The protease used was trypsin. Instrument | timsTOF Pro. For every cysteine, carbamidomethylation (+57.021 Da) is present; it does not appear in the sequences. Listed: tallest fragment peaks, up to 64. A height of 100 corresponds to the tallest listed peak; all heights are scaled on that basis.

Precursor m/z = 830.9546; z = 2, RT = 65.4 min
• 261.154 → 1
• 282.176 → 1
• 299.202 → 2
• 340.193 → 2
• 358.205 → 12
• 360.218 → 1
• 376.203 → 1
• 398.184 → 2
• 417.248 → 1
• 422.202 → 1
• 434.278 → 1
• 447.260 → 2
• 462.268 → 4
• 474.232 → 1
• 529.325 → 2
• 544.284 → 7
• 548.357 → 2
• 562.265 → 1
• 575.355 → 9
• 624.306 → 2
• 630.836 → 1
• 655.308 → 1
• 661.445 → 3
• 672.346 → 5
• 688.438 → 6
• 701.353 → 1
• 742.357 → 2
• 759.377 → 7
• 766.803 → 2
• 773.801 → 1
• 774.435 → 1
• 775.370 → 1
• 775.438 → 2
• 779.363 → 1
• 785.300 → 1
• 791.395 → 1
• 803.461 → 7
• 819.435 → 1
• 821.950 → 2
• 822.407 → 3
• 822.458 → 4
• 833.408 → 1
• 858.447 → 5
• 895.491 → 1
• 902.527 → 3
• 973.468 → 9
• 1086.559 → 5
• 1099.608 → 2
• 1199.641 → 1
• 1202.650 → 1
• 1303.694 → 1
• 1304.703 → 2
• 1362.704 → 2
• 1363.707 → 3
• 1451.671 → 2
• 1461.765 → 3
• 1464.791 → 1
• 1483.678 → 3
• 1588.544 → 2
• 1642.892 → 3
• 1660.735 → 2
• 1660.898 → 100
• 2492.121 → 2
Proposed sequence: KAVYLLDVSQWPNK
Confidence: firm
PTMs: none
Chemical formula: C78H121N19O21
Calculated mass: 1659.8984 Da
Bonds covered: 11 of 13
Fragment assignments: 261.15 -> y2, 282.18 -> b3-NH3, 299.20 -> b3, 340.19 -> y3-H2O, 358.21 -> y3, 447.26 -> internal AVYL, 462.27 -> b4, 544.28 -> y4, 575.36 -> b5, 655.31 -> y5-NH3, 672.35 -> y5, 688.44 -> b6, 742.36 -> y6-NH3, 759.38 -> y6, 803.46 -> b7, 821.95 -> parent-H2O++, 822.46 -> parent-NH3++, 858.45 -> y7, 902.53 -> b8, 973.47 -> y8, 1086.56 -> y9, 1099.61 -> b10-H2O, 1199.64 -> y10, 1303.69 -> b11, 1304.70 -> b11 M+1, 1362.70 -> y11, 1363.71 -> y11 M+1, 1461.77 -> y12, 1660.90 -> parent